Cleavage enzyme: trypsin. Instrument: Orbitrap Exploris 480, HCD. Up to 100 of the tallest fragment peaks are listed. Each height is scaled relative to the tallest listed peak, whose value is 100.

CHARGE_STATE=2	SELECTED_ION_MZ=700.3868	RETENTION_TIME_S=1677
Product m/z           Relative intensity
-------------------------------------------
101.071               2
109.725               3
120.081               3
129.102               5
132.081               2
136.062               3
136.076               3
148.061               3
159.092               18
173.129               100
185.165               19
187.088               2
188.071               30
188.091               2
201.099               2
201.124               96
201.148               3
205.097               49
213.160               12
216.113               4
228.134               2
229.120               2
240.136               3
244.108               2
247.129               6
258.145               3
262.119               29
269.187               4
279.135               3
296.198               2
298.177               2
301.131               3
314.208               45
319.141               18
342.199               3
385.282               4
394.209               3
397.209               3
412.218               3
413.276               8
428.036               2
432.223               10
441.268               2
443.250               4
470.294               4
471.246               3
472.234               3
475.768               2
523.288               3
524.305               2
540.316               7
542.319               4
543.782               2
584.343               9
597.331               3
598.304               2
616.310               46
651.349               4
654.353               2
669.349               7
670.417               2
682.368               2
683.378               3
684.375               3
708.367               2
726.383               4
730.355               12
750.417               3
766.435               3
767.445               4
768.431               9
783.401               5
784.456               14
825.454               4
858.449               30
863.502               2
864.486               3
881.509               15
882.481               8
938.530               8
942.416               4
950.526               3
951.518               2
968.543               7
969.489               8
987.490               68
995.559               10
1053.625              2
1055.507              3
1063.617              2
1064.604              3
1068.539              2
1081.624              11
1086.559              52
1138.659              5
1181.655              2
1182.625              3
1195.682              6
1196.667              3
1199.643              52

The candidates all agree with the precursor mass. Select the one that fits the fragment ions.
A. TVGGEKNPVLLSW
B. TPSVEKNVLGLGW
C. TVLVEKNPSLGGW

Answer: C
Matching the b and y ions to the spectrum gives 8 for A, 6 for B and 20 for C.

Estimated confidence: 99%
Peak assignments:
- Imm-W, 159.092
- a2+, 173.129
- VL-CO internal, 185.165
- y1-H2O+, 187.088
- b2+, 201.124
- y1+, 205.097
- VL internal, 213.160
- LGG internal, 228.134
- VE internal, 229.120
- EK-H2O internal, 240.136
- y2-H2O+, 244.108
- EK internal, 258.145
- y2+, 262.119
- b3-H2O+, 296.198
- PSL internal, 298.177
- y3-H2O+, 301.131
- b3+, 314.208
- y3+, 319.141
- a4+, 385.282
- NPSL internal, 412.218
- b4+, 413.276
- y4+, 432.223
- VLVE internal, 441.268
- LVEK internal, 470.294
- b9-H2O++, 475.768
- b5-H2O+, 524.305
- b5+, 542.319
- y10++, 543.782
- y6-H2O+, 598.304
- y6+, 616.310
- b6+, 670.417
- y7+, 730.355
- b7+, 784.456
- y8+, 858.449
- b8-H2O+, 863.502
- b8-NH3+, 864.486
- b8+, 881.509
- b9-H2O+, 950.526
- b9-NH3+, 951.518
- b9+, 968.543
- y9+, 987.490
- a10+, 1053.625
- b10-H2O+, 1063.617
- b10-NH3+, 1064.604
- y10-H2O+, 1068.539
- b10+, 1081.624
- y10+, 1086.559
- y11-NH3+, 1182.625
- y11+, 1199.643